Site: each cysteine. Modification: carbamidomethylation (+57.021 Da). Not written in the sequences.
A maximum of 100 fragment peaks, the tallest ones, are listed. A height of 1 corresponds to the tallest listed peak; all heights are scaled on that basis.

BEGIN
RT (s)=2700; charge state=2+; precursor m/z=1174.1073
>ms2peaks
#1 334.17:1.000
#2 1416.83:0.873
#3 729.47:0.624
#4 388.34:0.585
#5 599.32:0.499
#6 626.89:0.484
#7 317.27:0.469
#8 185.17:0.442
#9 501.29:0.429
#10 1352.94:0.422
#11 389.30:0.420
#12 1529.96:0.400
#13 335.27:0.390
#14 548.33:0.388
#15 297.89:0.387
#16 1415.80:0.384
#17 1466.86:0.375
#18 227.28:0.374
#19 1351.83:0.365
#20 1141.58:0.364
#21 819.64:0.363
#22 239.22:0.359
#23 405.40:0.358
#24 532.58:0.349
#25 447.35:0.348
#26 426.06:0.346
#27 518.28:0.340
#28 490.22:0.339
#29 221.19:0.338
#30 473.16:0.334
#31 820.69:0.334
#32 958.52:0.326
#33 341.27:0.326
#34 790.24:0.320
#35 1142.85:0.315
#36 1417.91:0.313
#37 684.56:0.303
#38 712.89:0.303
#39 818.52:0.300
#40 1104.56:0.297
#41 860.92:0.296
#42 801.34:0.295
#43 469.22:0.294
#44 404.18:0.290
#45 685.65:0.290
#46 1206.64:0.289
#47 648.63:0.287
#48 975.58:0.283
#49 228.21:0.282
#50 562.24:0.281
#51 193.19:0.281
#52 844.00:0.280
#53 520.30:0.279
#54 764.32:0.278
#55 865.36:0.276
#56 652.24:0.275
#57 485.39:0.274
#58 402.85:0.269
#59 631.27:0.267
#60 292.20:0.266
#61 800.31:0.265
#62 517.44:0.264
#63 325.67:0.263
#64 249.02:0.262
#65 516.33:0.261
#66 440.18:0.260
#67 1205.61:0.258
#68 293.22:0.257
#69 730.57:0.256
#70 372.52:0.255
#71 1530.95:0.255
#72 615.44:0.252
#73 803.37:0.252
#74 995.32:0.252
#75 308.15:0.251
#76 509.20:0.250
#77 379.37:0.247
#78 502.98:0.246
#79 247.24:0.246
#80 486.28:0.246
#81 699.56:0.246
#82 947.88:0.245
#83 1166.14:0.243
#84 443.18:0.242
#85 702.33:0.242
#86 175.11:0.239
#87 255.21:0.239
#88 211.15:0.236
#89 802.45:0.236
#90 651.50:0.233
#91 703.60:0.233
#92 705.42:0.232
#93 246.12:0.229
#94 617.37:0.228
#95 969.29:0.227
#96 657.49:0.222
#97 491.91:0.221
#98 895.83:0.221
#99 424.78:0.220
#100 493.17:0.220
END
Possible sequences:
* GYILASNVNPITEM[Oxidation]VNNIAAAR (prob. 0.99)
Mods: oxidation on M14 | Calculated mass: 2346.2002 Da | Backbone bonds with an ion: 16 of 21 | Observed mass: 2346.200 Da
Peak annotations: 175.11 is y1, 193.19 is a2, 221.19 is b2, 246.12 is y2, 317.27 is y3, 334.17 is b3, 388.34 is y4, 447.35 is b4, 501.29 is y5, 518.28 is b5, 615.44 is y6, 702.33 is b7-NH3, 729.47 is y7, 730.57 is y7 13C, 818.52 is b8, 975.58 is y9, 1104.56 is y10, 1205.61 is y11, 1415.80 is y13, 1529.96 is y14, 1530.95 is y14 13C

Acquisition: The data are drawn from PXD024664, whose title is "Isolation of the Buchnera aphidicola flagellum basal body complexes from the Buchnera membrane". Sample source (organism): Buchnera aphidicola str. APS (Acyrthosiphon pisum). The sample: strain: APS (symbiont of Acyrthosiphon pisum); material: Buchnera cells isolated from pea aphids; host: Acyrthosiphon pisum line LSR1, 4th instar. Proteolysis: trypsin. MS used: Orbitrap Fusion. Fragments were measured at unit resolution, so match them within 0.5 m/z.